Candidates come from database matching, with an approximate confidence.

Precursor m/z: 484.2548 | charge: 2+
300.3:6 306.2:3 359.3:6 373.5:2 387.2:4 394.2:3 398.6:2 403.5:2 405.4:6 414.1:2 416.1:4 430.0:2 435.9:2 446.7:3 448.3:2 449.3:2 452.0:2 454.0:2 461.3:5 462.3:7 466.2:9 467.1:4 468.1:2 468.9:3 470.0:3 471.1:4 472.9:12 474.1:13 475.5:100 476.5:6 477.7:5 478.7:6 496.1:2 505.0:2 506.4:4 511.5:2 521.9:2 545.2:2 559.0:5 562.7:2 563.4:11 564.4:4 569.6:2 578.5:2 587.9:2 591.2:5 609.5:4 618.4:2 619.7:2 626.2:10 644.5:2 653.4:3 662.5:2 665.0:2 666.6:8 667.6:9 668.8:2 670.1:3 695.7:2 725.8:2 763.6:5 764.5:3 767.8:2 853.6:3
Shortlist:
#1 GFTVGFSPR, 98%
Mods: none; Cleavages seen: 5 of 8; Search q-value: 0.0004; Neutral mass: 966.495 Da; Stretches of unproven order: G1-F2, S7-R9
Ions assigned: precursor-H2O++ at 475.5, y5 at 563.4, b5 at 462.3, b4 at 405.4, y3 at 359.3, y7 at 763.6, y5 isotope at 564.4, b6 at 609.5, y4 at 506.4, b3 at 306.2, y7 isotope at 764.5, y6 at 662.5

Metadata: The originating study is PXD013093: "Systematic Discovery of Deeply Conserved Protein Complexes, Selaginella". The sample is from Selaginella moellendorffii. Sample details: run type: fraction series; material: green tissue; extract: native protein extract, size exclusion chromatography; fraction: SEC fraction 30. Protease: trypsin. For these measurements the instrument was Orbitrap Fusion Lumos. MS2 resolution: low (0.5 m/z tolerance).